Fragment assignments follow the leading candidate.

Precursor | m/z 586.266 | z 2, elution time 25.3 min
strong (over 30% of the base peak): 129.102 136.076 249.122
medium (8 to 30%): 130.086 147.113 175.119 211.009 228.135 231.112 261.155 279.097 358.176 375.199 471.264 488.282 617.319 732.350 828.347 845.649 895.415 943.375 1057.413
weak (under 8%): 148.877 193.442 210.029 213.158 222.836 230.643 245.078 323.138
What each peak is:
ion	m/z
Y immonium	136.076
y1-H2O	129.102
a2	249.122
y6	732.350
y1	147.113
y7	895.415
y3	375.199
int. YD	279.097
y2	261.155
y4	488.282
y5	617.319
y1-NH3	130.086
int. LN	228.135
y3-NH3	358.176
int. DE	245.078
Match: EFYDELNNK
P(correct): 0.99
Chemical formula: C52H74N12O19; Monoisotopic mass: 1170.5193 Da; Bonds covered: 7 of 8; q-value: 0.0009; Observed mass: 1170.517 Da; Stretches of unproven order: E1-F2

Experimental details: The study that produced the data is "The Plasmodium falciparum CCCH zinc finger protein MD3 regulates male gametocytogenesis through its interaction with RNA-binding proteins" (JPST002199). Recorded for this sample: organism: Plasmodium falciparum. Cleaved with trypsin. Fragmentation was carried out by HCD.